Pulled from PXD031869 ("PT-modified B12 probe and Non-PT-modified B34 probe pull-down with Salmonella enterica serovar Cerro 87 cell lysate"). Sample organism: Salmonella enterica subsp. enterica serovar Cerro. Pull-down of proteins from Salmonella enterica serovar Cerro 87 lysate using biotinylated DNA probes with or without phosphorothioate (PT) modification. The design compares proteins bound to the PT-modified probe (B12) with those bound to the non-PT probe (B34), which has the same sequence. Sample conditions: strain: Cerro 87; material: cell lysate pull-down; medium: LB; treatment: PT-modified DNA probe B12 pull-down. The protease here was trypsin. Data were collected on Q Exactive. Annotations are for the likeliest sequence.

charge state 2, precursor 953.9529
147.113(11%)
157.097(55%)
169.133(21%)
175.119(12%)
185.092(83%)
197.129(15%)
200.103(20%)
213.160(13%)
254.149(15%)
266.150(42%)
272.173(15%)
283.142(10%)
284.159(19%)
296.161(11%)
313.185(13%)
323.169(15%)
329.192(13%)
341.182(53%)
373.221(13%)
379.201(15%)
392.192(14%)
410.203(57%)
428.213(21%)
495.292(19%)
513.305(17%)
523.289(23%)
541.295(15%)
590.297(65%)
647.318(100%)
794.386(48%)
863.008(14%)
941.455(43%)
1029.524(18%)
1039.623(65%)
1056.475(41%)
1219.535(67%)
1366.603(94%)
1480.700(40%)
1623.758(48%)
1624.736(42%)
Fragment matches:
y1+ +K 147.11
y3+ +TM 379.20
y5+ +PN 590.30
y6+ +G 647.32
y7+ +F 794.39
y8+ +F 941.46
y9+ +D 1056.48
y10+ +Y 1219.54
y11+ +F 1366.60
y14+ +GSI 1623.76
b2+ +SP 185.09
b3+ +V 284.16
b4+ +G 341.18
b5+ +S 428.21
b6+ +I 541.30
b3-H2O+ 266.15
b4-H2O+ 323.17
b5-H2O+ 410.20
b6-H2O+ 523.29
a2+ 157.10
a4+ 313.19
a6+ 513.31
int. PV-CO 169.13
int. PV 197.13
int. PVG 254.15
Possible peptides:
  SPVGSIFYDFFGPNTMK | 99%
Formula: C90H127N19O25S; Monoisotopic mass: 1905.8971 Da; Matched intensity: 76%; Bond coverage: 13 of 16; Order taken from the database: S1-P2, P13-N14, T15-M16